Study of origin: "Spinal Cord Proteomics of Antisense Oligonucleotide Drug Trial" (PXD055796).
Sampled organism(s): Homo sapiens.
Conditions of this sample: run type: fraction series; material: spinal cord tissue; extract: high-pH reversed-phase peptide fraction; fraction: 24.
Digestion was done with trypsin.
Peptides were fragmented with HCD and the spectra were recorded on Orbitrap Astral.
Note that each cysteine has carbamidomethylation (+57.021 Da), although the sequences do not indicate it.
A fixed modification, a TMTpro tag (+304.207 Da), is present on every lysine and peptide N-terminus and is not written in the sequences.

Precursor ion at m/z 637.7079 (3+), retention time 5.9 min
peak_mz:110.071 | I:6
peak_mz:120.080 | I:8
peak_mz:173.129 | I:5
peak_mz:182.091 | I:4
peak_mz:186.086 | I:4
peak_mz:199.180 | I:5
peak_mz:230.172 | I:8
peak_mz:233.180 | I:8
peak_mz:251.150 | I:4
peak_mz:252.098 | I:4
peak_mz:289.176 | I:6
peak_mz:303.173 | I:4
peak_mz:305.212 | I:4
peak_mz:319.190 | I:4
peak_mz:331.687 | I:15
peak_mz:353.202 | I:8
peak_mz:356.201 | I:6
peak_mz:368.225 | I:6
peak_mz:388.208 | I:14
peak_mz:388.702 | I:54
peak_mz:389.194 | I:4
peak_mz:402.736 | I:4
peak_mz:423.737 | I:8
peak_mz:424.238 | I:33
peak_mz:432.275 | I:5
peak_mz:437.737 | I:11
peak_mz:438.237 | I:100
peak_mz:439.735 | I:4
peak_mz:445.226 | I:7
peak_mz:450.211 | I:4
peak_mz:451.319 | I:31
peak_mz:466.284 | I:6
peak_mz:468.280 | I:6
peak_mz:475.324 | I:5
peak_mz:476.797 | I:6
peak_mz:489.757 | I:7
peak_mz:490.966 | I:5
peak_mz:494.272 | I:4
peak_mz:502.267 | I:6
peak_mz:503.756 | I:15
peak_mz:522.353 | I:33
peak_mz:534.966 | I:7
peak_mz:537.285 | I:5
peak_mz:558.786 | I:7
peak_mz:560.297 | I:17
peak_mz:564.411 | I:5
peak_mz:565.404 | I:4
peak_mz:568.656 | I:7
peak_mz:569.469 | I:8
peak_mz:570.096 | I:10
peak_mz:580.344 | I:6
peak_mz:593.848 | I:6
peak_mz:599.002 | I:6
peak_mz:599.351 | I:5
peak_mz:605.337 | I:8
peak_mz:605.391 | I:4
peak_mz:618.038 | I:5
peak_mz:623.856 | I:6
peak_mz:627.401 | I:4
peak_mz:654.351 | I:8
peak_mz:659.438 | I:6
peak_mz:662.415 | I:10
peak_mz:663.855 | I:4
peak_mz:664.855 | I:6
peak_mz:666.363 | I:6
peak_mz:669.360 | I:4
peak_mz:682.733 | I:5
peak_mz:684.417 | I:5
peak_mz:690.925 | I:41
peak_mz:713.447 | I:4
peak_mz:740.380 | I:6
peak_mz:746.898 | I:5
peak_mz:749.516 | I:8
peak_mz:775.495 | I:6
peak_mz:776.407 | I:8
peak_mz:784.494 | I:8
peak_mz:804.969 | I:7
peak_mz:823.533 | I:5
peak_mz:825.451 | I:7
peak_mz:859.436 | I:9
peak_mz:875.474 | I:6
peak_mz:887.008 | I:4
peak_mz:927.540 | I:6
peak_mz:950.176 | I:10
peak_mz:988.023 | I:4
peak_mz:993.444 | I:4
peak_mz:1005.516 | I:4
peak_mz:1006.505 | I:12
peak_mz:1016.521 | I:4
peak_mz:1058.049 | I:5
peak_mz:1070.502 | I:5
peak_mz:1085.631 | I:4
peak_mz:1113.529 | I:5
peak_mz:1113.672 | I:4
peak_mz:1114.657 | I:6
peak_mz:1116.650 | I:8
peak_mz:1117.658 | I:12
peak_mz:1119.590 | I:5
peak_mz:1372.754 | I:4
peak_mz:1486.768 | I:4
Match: YHGNVMLLRAK selected as M+1 [good, 90%]
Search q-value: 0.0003
Source protein: Fatty acid synthase (FASN, P49327)
Location: 2439-2449
Observed mass: 1910.102 Da (M+1 peak)
Order taken from the database: L8-R9
Annotated peaks: 110.071 [Imm-H], 303.173 [b2++], 305.212 [cleaved tag], 331.687 [b3++], 388.702 [b4++], 438.237 [b5++], 451.319 [y1], 468.280 [b1], 503.756 [b6++], 522.353 [y2], 560.297 [b7++], 605.337 [b2], 776.407 [b4], 875.474 [b5], 1006.505 [b6], 1119.590 [b7]